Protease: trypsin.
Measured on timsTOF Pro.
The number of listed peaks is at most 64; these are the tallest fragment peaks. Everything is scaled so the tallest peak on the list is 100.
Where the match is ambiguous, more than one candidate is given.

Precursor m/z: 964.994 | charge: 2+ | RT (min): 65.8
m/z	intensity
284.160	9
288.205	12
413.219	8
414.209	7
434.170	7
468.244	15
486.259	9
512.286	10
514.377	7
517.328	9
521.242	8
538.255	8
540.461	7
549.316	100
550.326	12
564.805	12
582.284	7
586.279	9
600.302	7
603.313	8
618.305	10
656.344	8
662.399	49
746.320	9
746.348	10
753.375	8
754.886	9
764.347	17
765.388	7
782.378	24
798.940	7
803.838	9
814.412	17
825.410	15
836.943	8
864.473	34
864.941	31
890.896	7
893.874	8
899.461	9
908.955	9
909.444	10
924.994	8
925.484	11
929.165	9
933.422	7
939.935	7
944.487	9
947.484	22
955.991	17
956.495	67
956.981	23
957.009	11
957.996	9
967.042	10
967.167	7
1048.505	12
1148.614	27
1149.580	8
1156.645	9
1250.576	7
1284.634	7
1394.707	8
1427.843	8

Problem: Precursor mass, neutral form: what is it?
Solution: 1927.973 Da, from (m/z − 1.00728) × 2.

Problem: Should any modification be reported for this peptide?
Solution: Yes, list oxidation on W11.

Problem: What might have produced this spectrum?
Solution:
1. LSTTTNYGQVW(+15.99)IGGFIR - 90%

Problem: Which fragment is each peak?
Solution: 549.316 y5 | 956.495 p-NH3(2+) | 662.399 y6 | 864.473 y7 | 864.941 y15(2+) | 1148.614 y10 | 955.991 p-H2O(2+) | 814.412 y14(2+) | 764.347 b7-NH3 | 1048.505 b10-NH3 | 288.205 y2 | 618.305 b6 | 284.160 b3-H2O | 486.259 b5-H2O | 754.886 y13-H2O(2+) | 899.461 y16-H2O(2+) | 656.344 y11(2+) | 1250.576 b11-NH3 | 600.302 b6-H2O